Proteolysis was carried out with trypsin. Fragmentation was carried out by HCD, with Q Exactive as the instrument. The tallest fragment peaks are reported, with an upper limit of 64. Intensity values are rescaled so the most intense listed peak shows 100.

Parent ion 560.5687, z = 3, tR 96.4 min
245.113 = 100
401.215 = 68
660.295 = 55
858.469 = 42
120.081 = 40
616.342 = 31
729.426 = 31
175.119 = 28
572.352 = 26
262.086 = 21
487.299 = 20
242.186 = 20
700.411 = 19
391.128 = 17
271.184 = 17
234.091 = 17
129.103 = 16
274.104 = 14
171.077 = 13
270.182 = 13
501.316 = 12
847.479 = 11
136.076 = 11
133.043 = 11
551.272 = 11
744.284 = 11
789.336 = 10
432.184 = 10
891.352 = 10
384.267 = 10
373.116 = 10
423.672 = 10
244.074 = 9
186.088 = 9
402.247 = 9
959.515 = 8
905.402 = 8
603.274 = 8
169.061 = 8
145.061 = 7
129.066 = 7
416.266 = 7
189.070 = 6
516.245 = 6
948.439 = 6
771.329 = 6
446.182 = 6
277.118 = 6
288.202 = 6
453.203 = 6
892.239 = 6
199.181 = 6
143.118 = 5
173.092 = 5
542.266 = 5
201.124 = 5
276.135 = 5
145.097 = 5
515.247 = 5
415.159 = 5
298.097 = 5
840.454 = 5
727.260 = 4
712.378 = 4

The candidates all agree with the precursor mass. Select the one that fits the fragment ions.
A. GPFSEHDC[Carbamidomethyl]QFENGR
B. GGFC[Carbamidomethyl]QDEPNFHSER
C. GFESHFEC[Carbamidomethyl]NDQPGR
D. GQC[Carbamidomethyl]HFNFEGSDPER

D, which is GQC[Carbamidomethyl]HFNFEGSDPER. In terms of matched b and y ions, the counts are 1 for A, 1 for B, 2 for C and 10 for D.

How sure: almost certain
Explained peaks: y3 at 401.22; y6 at 660.30; F immonium at 120.08; y1 at 175.12; int(EGS) at 274.10; C(cam) immonium at 133.04; b6 at 744.28; y7 at 789.34; b7 at 891.35; b2 at 186.09; y5 at 603.27; b2-NH3 at 169.06; y4 at 516.25; y7-H2O at 771.33; b7^2 at 446.18; b6-NH3 at 727.26
Another precursor seems to contribute: C[Carbamidomethyl]TELEAQLR (2+), giving b2 at 262.09; y2 at 288.20; b3 at 391.13; y4 at 487.30; y5 at 616.34; y6 at 729.43; y7 at 858.47; y8 at 959.52